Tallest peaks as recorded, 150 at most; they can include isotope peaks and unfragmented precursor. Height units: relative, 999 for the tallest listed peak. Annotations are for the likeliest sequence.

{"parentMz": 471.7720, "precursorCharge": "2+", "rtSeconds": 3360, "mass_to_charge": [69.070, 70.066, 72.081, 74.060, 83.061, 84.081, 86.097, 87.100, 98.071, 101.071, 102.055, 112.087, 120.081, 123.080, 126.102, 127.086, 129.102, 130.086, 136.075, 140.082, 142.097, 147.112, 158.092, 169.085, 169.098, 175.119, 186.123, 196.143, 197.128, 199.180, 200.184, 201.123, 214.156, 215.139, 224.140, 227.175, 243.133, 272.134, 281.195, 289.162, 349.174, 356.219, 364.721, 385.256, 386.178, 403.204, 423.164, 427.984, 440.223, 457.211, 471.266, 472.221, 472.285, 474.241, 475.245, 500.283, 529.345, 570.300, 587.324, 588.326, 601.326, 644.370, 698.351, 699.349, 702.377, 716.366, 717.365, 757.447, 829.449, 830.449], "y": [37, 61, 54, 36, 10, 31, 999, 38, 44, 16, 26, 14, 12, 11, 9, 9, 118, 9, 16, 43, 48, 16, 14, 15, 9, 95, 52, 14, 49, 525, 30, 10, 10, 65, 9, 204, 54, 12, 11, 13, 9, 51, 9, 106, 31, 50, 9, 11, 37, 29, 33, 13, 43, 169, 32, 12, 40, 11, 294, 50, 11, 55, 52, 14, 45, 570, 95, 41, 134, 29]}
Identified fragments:
175.119 y1
289.162 y2
403.204 y3
474.241 y4
587.324 y5
716.366 y6
829.449 y7
227.175 b2
356.219 b3
158.092 y1-NH3
272.134 y2-NH3
386.178 y3-NH3
457.211 y4-NH3
570.300 y5-NH3
698.351 y6-H2O
199.180 a2
215.139 int(LE-CO)
243.133 int(LE)
86.097 imm. L/I
102.055 imm. E
112.087 imm. R-NH3
87.100 imm. L/I M+1
200.184 a2 M+1
475.245 y4 M+1
588.326 y5 M+1
699.349 y6-H2O M+1
717.365 y6 M+1
830.449 y7 M+1
Peptide: ILELANNR (secure, 99%)
Elemental formula: C40H71N13O13
Monoisotopic mass: 941.5294 Da
Protein match: Uncharacterized protein (CHLRE_08g363700v5, A0A2K3DGN7)
Position in protein: 172-179
Organism: Chlamydomonas reinhardtii
Probable co-eluting peptide: QLTTDPLR (2+), giving y3 385.256, y4 500.283, y5 601.326, y6 702.377

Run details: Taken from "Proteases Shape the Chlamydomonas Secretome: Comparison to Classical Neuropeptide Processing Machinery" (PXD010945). The sample is from Chlamydomonas reinhardtii. Sample details: material: soluble secretome of mating gametes; extract: SDS-PAGE gel slice, tryptic digest. The protease used was trypsin. Acquired on Orbitrap Fusion.